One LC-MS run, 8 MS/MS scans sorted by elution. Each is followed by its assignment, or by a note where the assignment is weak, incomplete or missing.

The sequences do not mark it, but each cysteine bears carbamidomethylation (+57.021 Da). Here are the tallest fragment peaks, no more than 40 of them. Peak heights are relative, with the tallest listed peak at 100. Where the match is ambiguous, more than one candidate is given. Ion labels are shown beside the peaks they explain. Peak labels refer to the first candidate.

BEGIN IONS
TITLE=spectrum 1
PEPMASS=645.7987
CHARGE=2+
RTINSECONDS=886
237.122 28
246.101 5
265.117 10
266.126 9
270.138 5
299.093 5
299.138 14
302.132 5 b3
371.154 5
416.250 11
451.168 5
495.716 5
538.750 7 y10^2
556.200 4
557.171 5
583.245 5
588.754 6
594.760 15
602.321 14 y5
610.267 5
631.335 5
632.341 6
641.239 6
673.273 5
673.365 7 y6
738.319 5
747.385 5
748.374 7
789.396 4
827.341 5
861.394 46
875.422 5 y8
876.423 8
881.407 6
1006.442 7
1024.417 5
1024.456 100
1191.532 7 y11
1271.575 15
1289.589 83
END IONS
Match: VN(+0.98)SNSDAANLER, strong, 85%
Elemental formula: C50H83N17O23; Precursor error: -1.5 ppm; Organism: Flavobacterium johnsoniae; Residues whose order the peaks leave open: S5-D6, A8-R12

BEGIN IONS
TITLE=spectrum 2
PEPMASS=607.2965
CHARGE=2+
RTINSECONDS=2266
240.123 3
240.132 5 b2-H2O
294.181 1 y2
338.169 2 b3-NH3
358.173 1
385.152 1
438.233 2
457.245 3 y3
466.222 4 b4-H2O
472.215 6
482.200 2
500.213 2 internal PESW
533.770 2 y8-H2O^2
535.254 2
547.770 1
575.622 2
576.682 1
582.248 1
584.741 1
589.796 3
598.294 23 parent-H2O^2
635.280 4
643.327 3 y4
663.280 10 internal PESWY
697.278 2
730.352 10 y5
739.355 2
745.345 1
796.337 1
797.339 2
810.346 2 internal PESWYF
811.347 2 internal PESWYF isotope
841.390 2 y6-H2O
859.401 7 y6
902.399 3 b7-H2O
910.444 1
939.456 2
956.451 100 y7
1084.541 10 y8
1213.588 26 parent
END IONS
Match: EKPESWYFK, very strong, 99%
Elemental formula: C59H80N12O16; Precursor error: -2.5 ppm; Residues whose order the peaks leave open: F8-K9

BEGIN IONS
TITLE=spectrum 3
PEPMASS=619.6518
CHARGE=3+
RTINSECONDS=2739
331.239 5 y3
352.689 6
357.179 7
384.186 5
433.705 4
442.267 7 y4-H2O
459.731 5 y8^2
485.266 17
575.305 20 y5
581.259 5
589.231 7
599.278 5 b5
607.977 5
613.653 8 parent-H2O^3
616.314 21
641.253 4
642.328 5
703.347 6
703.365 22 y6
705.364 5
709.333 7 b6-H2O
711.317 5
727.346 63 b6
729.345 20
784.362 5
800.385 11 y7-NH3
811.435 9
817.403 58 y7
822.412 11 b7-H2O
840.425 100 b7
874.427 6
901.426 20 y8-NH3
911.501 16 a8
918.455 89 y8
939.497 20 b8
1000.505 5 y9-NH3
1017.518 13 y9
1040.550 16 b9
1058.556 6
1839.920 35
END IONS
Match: ELMKD(-18.01)QLVTNQDEALK, weak, 45% / E(-18.01)LMKDQLVTNQDEALK, weak, 40%
Organism: Flavobacterium johnsoniae

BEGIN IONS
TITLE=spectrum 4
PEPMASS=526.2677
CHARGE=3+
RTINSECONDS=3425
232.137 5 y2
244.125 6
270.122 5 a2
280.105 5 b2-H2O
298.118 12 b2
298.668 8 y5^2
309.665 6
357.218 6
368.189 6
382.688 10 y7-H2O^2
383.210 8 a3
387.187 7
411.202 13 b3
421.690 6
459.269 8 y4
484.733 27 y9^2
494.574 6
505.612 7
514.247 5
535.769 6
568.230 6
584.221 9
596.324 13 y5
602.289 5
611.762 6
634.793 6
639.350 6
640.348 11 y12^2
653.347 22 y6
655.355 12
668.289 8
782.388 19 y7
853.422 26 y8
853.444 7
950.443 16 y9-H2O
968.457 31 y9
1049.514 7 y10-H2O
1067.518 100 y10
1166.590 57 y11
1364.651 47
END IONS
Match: (-18.01)-EWIVVDAEGHNLGR, moderate, 70%

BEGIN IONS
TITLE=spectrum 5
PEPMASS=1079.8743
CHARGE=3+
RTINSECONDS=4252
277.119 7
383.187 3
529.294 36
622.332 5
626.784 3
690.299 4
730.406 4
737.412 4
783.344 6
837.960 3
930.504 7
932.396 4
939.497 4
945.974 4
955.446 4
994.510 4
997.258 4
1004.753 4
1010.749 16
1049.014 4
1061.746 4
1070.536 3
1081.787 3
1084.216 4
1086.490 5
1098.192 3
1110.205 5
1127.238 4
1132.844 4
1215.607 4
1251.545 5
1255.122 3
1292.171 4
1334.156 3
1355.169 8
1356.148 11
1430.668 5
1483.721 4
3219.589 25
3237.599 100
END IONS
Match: unknown

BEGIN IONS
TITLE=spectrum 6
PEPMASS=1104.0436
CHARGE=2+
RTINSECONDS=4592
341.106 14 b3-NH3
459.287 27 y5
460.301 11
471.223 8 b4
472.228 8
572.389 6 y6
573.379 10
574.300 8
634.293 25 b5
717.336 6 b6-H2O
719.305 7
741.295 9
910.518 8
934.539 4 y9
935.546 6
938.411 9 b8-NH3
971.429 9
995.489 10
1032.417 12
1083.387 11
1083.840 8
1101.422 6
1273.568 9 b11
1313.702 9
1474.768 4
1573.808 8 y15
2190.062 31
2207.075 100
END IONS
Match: NNELYTYGNGFSFQLGAIAK, weak, 60%

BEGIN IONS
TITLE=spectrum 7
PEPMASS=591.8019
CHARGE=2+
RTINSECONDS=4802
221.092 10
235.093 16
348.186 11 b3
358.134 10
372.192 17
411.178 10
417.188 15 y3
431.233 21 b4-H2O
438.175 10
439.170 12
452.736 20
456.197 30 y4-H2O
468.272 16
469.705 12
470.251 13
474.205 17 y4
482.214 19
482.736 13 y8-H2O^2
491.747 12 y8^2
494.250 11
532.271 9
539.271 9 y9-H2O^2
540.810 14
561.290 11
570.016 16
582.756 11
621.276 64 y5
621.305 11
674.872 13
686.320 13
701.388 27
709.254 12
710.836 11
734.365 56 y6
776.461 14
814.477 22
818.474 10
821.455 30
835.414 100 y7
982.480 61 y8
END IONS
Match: SIFTLFGHNF, very strong, 99%
Elemental formula: C58H79N13O14; Precursor error: +1.9 ppm; Residues whose order the peaks leave open: S1-I2, H8-F10

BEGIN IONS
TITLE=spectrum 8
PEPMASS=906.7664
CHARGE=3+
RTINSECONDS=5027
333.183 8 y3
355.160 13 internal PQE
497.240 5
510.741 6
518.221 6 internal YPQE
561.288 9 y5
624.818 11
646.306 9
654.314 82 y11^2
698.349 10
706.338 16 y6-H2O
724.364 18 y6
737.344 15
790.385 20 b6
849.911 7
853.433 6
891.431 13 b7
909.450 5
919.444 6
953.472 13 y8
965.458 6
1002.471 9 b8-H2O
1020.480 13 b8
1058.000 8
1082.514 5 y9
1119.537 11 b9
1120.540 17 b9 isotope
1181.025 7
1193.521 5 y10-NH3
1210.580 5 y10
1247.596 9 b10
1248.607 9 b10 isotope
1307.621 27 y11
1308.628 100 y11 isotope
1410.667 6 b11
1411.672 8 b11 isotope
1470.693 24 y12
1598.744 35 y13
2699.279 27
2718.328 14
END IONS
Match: LYAQQWTEVQYPQETQYDLTGR via the M+1 peak, strong, 90%
Elemental formula: C122H177N31O40; Organism: Flavobacterium johnsoniae; Residues whose order the peaks leave open: L1-W6, T15-Q16, D18-L19, T20-R22

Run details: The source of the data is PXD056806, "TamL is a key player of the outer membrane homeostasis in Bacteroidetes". In terms of species, the sample is from Flavobacterium johnsoniae. Conditions of this sample: medium: CYE medium. Digestion of the proteins employed trypsin. Instrument: timsTOF Pro.